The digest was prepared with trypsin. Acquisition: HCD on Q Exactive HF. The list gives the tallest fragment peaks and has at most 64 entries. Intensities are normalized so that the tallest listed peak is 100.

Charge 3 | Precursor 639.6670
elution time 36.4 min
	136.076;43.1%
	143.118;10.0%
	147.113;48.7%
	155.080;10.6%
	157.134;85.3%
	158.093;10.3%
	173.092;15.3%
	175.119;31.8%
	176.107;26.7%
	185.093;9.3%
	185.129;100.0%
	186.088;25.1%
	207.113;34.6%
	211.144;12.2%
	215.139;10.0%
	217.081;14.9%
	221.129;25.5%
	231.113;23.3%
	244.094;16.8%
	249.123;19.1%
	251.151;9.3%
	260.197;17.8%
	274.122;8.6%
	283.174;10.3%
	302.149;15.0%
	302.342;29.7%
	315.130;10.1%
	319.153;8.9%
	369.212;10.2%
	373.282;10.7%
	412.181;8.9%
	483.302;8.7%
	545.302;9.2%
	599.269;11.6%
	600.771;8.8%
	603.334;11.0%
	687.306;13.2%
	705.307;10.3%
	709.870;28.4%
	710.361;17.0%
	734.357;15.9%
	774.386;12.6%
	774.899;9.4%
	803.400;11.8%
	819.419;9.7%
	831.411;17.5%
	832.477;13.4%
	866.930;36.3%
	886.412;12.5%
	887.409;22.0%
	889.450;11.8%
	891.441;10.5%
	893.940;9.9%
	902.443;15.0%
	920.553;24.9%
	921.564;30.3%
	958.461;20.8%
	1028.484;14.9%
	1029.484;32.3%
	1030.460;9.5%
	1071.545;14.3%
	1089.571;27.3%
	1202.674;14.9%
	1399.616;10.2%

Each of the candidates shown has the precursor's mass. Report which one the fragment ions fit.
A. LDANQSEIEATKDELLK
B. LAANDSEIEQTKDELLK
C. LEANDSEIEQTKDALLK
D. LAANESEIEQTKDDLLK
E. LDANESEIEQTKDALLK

Answer: D
Matched b and y ions by option: 4 for A, 8 for B, 4 for C, 14 for D and 4 for E.

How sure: firm, 99%
Explained peaks: 147.113 = y1, 157.134 = a2, 185.129 = b2, 260.197 = y2, 315.130 = internal ANE, 373.282 = y3, 545.302 = y9^2+, 603.334 = y5, 709.870 = y12^2+, 774.386 = y13^2+, 831.411 = y14^2+, 832.477 = y7, 866.930 = y15^2+, 893.940 = y16-NH3^2+, 902.443 = y16^2+, 1089.571 = y9, 1202.674 = y10